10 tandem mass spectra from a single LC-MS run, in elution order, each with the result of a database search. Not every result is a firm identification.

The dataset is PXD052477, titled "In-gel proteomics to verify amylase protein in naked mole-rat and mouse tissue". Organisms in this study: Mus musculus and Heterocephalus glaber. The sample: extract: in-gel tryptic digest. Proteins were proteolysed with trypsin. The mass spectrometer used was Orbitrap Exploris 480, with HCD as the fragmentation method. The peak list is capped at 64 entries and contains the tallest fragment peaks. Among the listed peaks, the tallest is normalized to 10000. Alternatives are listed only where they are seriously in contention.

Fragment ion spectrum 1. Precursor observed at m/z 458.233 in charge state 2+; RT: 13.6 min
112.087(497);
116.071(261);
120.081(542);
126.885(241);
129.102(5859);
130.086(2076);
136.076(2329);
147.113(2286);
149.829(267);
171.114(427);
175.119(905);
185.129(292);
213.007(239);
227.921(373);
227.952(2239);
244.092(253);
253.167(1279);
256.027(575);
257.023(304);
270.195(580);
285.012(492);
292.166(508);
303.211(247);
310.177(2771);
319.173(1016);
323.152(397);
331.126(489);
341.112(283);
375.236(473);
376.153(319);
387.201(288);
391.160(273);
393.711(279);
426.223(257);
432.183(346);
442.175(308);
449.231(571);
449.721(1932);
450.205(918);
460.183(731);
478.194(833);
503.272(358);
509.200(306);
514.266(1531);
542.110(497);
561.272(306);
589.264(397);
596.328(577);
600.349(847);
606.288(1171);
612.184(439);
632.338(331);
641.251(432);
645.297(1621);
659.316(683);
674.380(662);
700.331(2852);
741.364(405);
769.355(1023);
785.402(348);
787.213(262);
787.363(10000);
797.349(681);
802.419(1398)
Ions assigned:
imm F: 120.08
y1-H2O+: 129.10
y1-NH3+: 130.09
imm Y: 136.08
y1+: 147.11
int GEG: 244.09
y2-H2O+: 292.17
y2+: 310.18
int SGEG: 331.13
int GEGF: 391.16
precursor-H2O++: 449.23
precursor-NH3++: 449.72
y4+: 514.27
b6-NH3+: 589.26
b6+: 606.29
y6+: 700.33
b7+: 769.36
y7+: 787.36
Plausible peptides:
- KSGEGFYK (prob. 95%)
Monoisotopic mass: 914.4498 Da | Explained intensity: 59% | Measured neutral mass: 914.451 Da | Order taken from the database: G3-E4, G5-F6

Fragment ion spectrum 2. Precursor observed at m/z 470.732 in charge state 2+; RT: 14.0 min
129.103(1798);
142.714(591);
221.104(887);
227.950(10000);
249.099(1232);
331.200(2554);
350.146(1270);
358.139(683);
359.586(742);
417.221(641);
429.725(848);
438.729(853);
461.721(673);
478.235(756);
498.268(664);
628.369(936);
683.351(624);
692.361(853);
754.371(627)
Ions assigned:
y1-H2O+: 129.10
a2+: 221.10
b2+: 249.10
y3+: 331.20
b3+: 350.15
precursor-H2O++: 461.72
y4+: 478.24
y6-CH4SO+: 628.37
y6+: 692.36
Plausible peptides:
- [Gln->pyro-Glu]-QHTIM[Oxidation]PSK (prob. 99%)
Monoisotopic mass: 939.4484 Da | Explained intensity: 40% | Measured neutral mass: 939.449 Da | Order taken from the database: Q1-H2, P6-K8

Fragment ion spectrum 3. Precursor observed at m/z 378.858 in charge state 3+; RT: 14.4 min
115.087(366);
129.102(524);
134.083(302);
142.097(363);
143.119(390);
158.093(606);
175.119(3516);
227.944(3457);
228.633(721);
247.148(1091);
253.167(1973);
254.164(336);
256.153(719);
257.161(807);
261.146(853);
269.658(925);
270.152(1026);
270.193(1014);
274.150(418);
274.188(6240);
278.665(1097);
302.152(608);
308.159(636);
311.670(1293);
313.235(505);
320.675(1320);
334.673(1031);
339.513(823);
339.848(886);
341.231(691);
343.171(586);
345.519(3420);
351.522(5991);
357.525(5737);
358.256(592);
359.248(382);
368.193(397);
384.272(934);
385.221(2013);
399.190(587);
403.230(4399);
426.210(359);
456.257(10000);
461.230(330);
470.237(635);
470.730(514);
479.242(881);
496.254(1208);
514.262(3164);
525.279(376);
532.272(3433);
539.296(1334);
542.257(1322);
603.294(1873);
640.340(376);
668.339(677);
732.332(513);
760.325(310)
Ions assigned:
y1-NH3+: 158.09
y1+: 175.12
b4++: 228.63
b2-NH3+: 253.17
y2-NH3+: 257.16
b2+: 270.19
y2+: 274.19
b5++: 302.15
a3+: 313.24
b3+: 341.23
int RAD: 343.17
precursor-CH4SO+++: 357.53
y3-H2O+: 385.22
y3+: 403.23
b4+: 456.26
y4-H2O+: 514.26
y4+: 532.27
b5-CH4SO+: 539.30
b5+: 603.29
b6-CH4SO+: 668.34
b6+: 732.33
Plausible peptides:
- LRADM[Oxidation]EEVR (prob. 99%)
Monoisotopic mass: 1133.5499 Da | Explained intensity: 58% | From protein: Apolipoprotein E (APOE, G5CBM7) | Protein's organism: Heterocephalus glaber | Measured neutral mass: 1133.552 Da | Order taken from the database: L1-R2

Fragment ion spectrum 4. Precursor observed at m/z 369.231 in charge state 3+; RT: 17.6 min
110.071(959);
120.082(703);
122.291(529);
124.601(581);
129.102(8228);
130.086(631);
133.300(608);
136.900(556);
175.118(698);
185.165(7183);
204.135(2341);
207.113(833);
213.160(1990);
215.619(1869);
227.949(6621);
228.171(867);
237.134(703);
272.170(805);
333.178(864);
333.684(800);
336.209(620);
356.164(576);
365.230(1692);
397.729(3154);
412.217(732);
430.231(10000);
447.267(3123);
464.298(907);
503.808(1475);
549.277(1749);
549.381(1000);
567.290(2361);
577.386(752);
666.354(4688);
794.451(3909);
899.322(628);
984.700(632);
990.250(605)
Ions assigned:
imm H: 110.07
y1-H2O+: 129.10
y1-NH3+: 130.09
a2+: 185.17
y2+: 204.14
b2+: 213.16
y4++: 215.62
int VK: 228.17
int VH: 237.13
y3+: 333.18
y6++: 333.68
y9+++: 336.21
int KVH: 365.23
y7++: 397.73
y4-H2O+: 412.22
y4+: 430.23
y8++: 447.27
int VKVH: 464.30
y9++: 503.81
y5-H2O+: 549.28
y5+: 567.29
y6+: 666.35
y7+: 794.45
Plausible peptides:
- VLVKVHPEGK (prob. 99%)
Monoisotopic mass: 1104.6655 Da | Explained intensity: 79% | Measured neutral mass: 1104.671 Da | Order taken from the database: G9-K10

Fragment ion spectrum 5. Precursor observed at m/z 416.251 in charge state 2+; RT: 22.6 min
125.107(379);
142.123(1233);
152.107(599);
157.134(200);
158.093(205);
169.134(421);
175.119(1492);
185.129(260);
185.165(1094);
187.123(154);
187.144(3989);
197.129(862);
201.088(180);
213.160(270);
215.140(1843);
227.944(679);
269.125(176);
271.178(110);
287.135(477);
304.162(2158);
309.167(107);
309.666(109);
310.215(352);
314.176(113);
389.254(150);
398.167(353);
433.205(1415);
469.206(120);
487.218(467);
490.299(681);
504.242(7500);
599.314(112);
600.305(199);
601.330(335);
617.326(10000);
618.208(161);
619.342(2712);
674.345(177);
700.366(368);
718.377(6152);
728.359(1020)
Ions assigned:
y1-NH3+: 158.09
y1+: 175.12
a2+: 185.17
b2+: 213.16
y2-NH3+: 271.18
y3+: 389.25
y4+: 490.30
y5-H2O+: 601.33
y5+: 619.34
Plausible peptides:
- IVETTLR (prob. 90%)
Monoisotopic mass: 830.4862 Da | Explained intensity: 14% | Measured neutral mass: 830.487 Da | Order taken from the database: I1-V2, T5-L6

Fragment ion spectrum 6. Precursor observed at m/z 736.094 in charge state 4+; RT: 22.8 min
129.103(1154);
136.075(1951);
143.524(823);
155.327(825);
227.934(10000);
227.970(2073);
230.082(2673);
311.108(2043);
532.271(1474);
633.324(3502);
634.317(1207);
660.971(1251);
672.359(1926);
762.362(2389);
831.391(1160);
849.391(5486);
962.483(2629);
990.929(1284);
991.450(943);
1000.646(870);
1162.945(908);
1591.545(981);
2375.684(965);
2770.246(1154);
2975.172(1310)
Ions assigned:
y1-H2O+: 129.10
imm Y: 136.08
b2+: 311.11
y6+: 532.27
y7+: 633.32
y8+: 762.36
y9-H2O+: 831.39
y9+: 849.39
y10+: 962.48
Plausible peptides:
- YM[Oxidation]EENDQLKKGAAGDQGQLSETGDAAAK (prob. 60%)
Measured neutral mass: 2940.347 Da

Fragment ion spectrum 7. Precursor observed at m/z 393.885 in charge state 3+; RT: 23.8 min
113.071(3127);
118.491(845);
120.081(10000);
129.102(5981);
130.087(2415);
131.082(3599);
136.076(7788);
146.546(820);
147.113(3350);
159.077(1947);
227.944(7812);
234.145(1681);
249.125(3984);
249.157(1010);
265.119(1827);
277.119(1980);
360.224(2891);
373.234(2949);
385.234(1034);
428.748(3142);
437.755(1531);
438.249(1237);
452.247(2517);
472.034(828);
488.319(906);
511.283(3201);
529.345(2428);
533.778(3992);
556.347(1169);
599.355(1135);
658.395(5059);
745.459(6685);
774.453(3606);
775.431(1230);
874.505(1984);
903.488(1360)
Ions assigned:
imm F: 120.08
y1-H2O+: 129.10
y1-NH3+: 130.09
a2+: 131.08
y1+: 147.11
b2+: 159.08
int TF: 249.13
int FE: 277.12
y4+: 360.22
y8++: 373.23
y9-H2O++: 428.75
y9++: 437.76
y5+: 488.32
y10++: 511.28
y8+: 745.46
y9+: 874.51
Plausible peptides:
- GTFESGLKGGVK (prob. 99%)
Monoisotopic mass: 1178.6295 Da | Explained intensity: 53% | From protein: Succinate--CoA ligase [ADP-forming] subunit beta, mitochondrial (Sucla2, G5BTQ7) | Protein's organism: Heterocephalus glaber | Measured neutral mass: 1178.633 Da | Order taken from the database: G1-T2, S5-L7, G9-V11

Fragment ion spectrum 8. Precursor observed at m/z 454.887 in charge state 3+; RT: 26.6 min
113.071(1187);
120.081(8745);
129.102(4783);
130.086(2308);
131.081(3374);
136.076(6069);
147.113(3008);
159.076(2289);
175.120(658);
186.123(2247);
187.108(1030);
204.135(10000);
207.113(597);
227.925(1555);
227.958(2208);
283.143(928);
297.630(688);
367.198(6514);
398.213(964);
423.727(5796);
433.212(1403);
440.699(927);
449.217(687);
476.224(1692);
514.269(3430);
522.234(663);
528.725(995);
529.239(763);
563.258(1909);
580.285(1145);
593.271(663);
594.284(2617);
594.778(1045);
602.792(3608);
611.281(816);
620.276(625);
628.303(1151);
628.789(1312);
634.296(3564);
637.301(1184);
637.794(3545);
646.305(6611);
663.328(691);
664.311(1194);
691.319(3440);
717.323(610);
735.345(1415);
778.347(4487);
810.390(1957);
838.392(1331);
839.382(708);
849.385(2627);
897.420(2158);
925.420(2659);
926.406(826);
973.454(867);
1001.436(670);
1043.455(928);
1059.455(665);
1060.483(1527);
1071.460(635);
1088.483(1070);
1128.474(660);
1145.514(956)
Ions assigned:
imm F: 120.08
y1-H2O+: 129.10
y1-NH3+: 130.09
a2+: 131.08
imm Y: 136.08
y1+: 147.11
b2+: 159.08
y2-H2O+: 186.12
y2-NH3+: 187.11
y2+: 204.14
y3+: 367.20
int FRGD: 476.22
y4+: 514.27
y10-NH3++: 594.28
y10++: 602.79
y5-NH3+: 611.28
y5+: 628.30
b6+: 634.30
y11-H2O++: 637.30
y11-NH3++: 637.79
y11++: 646.31
b7+: 735.35
b8+: 849.39
Plausible peptides:
- ASFRGDTNFYGK (prob. 99%)
Monoisotopic mass: 1361.6364 Da | Explained intensity: 60% | Measured neutral mass: 1361.639 Da | Order taken from the database: F3-D6

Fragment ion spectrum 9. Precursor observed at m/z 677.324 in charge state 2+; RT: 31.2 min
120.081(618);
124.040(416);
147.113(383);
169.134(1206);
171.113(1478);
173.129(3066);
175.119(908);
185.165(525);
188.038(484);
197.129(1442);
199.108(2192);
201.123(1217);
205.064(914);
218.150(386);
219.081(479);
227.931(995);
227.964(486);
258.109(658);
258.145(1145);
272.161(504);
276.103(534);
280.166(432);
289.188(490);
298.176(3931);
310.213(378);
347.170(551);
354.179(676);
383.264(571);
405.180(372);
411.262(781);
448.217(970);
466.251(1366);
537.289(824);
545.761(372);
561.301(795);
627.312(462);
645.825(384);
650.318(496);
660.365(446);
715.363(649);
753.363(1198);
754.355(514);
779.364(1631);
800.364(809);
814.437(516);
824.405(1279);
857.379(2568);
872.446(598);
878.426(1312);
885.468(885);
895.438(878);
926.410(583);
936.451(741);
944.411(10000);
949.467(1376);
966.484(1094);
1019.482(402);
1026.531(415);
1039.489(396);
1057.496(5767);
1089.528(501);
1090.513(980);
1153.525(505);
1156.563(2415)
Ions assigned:
y1+: 147.11
a2+: 173.13
b2+: 201.12
y2+: 218.15
b3+: 258.15
y3-NH3+: 272.16
y3+: 289.19
b4+: 405.18
y6+: 650.32
y7-CH4SO+: 715.36
y7+: 779.36
y8+: 878.43
y9-CH4SO+: 885.47
y9+: 949.47
y11-CH4SO+: 1089.53
y11+: 1153.53
Plausible peptides:
- SLGM[Oxidation]AVEDM[Oxidation]VAAK (prob. 99%)
Monoisotopic mass: 1352.6316 Da | Explained intensity: 21% | From protein: Ketimine reductase mu-crystallin (Crym, G5BV92) | Protein's organism: Heterocephalus glaber | Measured neutral mass: 1352.633 Da | Order taken from the database: S1-L2, D8-V10

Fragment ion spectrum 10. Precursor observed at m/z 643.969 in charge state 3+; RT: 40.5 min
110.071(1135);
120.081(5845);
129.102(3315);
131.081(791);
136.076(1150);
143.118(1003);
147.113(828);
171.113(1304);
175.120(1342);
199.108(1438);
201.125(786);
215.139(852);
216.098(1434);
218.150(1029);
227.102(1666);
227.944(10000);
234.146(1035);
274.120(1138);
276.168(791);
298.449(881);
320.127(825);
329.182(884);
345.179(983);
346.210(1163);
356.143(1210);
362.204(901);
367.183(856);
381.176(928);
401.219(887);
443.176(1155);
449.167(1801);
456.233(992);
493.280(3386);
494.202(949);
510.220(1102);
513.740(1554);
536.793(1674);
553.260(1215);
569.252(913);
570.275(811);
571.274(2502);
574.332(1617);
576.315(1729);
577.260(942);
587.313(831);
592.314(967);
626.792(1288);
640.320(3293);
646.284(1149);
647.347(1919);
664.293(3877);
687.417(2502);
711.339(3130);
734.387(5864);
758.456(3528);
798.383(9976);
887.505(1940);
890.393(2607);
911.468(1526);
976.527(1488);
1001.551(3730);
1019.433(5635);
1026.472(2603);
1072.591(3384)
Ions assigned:
imm F: 120.08
y1-H2O+: 129.10
y1+: 147.11
y2-NH3+: 201.13
y2+: 218.15
b3+: 320.13
y3-NH3+: 329.18
int EKS: 345.18
y3+: 346.21
int PEE: 356.14
b7++: 381.18
int SPEE: 443.18
b4+: 449.17
y8++: 456.23
y4+: 493.28
b9++: 510.22
y5-CH4SO+: 576.32
b5+: 577.26
y5+: 640.32
b6-H2O+: 646.28
y6-CH4SO+: 647.35
b6+: 664.29
y6+: 711.34
y7-CH4SO+: 734.39
y7+: 798.38
b8+: 890.39
y8+: 911.47
b9+: 1019.43
Plausible peptides:
- DGFEKSPEELSAM[Oxidation]FQAK (prob. 99%)
Monoisotopic mass: 1928.8826 Da | Explained intensity: 52% | Measured neutral mass: 1928.885 Da | Order taken from the database: D1-F3